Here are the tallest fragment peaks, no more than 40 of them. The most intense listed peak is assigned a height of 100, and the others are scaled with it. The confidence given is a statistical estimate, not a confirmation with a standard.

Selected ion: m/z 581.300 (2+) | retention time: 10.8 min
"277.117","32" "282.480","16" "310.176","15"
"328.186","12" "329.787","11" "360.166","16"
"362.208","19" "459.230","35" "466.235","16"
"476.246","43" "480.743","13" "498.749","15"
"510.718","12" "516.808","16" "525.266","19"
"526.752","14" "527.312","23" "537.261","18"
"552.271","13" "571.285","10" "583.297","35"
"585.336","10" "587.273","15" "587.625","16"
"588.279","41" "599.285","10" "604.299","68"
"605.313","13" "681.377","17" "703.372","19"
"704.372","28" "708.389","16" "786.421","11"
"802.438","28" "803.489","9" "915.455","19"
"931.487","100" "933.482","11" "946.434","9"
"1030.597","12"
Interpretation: MVEVVQNQSK
Reliability: 99%
Could also be: none close
PTMs: none; Formula: C48H84N14O17S; Monoisotopic mass: 1160.5860 Da; Bond coverage: 6 of 9; Order not fixed by the main ion series: M1-V2, Q8-K10
Identified fragments: 310.176 = internal VEV-18 | 328.186 = internal VEV | 362.208 = y3 | 459.230 = b4 | 476.246 = y4 | 587.273 = y5-17 | 604.299 = y5 | 703.372 = y6 | 802.438 = y7 | 931.487 = y8

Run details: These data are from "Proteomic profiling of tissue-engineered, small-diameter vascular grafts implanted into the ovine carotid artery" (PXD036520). Biological source: Ovis aries. Proteins were cut into peptides with trypsin. The measurements were made on timsTOF Pro.